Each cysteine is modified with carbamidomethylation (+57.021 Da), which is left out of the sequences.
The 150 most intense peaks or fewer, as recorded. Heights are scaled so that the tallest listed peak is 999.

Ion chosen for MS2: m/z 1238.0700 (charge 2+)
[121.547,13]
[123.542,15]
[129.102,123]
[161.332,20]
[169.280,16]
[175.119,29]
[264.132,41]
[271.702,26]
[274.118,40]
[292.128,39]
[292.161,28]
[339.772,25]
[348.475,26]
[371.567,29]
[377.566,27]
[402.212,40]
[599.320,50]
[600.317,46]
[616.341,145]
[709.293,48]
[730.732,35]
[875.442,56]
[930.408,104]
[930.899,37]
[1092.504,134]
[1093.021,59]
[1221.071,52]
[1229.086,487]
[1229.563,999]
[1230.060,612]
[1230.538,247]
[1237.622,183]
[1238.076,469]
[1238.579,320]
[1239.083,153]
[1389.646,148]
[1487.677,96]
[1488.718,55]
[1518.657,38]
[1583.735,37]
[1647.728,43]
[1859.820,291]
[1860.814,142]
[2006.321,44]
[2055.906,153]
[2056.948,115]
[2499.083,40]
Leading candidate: QYKPVPDEEPNSTDVEETLER
Posterior probability: 90%
Elemental formula: C105H163N27O42 | Theoretical neutral mass: 2474.1449 Da | Precursor error: -7.9 ppm | Species: Homo sapiens
Fragment assignments: 1229.563 [parent-NH3++]; 1230.060 [parent-NH3++ M+1]; 1238.076 [parent++]; 1238.579 [parent++ M+1]; 1859.820 [y16]; 2055.906 [y18]; 1239.083 [parent++ M+2]; 1389.646 [y12]; 616.341 [b5]; 1860.814 [y16 M+1]; 1092.504 [y19++]; 930.408 [y16++]; 875.442 [y7]; 599.320 [b5-NH3]; 1647.728 [y14]; 264.132 [a2]; 274.118 [b2-H2O]; 402.212 [b3-H2O]; 292.128 [b2]; 175.119 [y1]

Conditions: Organism: Homo sapiens. Fragmentation method: HCD.